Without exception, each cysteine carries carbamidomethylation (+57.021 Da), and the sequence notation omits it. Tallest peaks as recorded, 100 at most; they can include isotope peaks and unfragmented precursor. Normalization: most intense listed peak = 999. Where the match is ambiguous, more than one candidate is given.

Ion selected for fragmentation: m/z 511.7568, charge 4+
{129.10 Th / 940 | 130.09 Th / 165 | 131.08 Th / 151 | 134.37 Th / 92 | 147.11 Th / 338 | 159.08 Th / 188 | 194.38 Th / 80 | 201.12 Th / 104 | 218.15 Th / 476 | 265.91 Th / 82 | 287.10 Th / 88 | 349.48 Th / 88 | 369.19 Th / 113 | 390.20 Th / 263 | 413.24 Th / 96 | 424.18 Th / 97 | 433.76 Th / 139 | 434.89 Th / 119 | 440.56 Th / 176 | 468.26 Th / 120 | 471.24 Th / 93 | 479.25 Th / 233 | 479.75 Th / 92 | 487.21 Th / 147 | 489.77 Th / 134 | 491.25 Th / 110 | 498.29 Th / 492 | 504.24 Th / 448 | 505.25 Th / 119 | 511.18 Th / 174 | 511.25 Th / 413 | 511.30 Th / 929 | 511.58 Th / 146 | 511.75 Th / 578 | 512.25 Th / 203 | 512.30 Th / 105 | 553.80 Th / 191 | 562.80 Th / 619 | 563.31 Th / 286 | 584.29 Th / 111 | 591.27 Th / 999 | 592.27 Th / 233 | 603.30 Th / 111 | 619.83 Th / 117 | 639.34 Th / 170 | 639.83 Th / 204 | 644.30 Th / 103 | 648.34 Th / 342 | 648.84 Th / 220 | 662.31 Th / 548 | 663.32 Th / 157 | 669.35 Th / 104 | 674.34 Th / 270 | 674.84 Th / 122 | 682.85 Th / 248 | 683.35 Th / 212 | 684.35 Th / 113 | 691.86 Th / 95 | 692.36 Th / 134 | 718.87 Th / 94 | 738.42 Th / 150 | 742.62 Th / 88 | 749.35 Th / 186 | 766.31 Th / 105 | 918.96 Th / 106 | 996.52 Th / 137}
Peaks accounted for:
y1-H2O 129.10
y1-NH3 130.09
internal SA-CO 131.08
y1 147.11
internal SA 159.08
y2-NH3 201.12
y2 218.15
internal NGD 287.10
y4 390.20
b8++ 433.76
y5-NH3 487.21
b9-NH3++ 489.77
b9++ 498.29
y5 504.24
y5 M+1 505.25
b10-H2O++ 553.80
b10++ 562.80
b10++ M+1 563.31
y6 591.27
y6 M+1 592.27
b11++ 619.83
b12-H2O++ 639.34
b12-NH3++ 639.83
y7-H2O 644.30
b12++ 648.34
b12++ M+1 648.84
y7 662.31
y7 M+1 663.32
b13-H2O++ 682.85
b13-H2O++ M+1 683.35
b13++ 691.86
b13++ M+1 692.36
y8 749.35
Candidates:
  KPVARVTNEENGSASNGDAK [0.99]
Modifications: none | Elemental formula: C82H138N28O33 | Monoisotopic mass: 2042.9981 Da | Error: -0.0 ppm | Intensity explained: 62% | Source protein: ATP-binding cassette sub-family F member 2 (LOC113499837, A0A7E5W7J7) | Location: 23-42 | Species: Trichoplusia ni | Measured neutral mass: 2042.998 Da | Order taken from the database: K1-N8, G17-D18

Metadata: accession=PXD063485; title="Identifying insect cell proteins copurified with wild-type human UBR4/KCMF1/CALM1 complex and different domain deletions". The biological source of the sample is Trichoplusia ni. The digesting enzyme was trypsin. These are HCD spectra acquired on Orbitrap Exploris 480.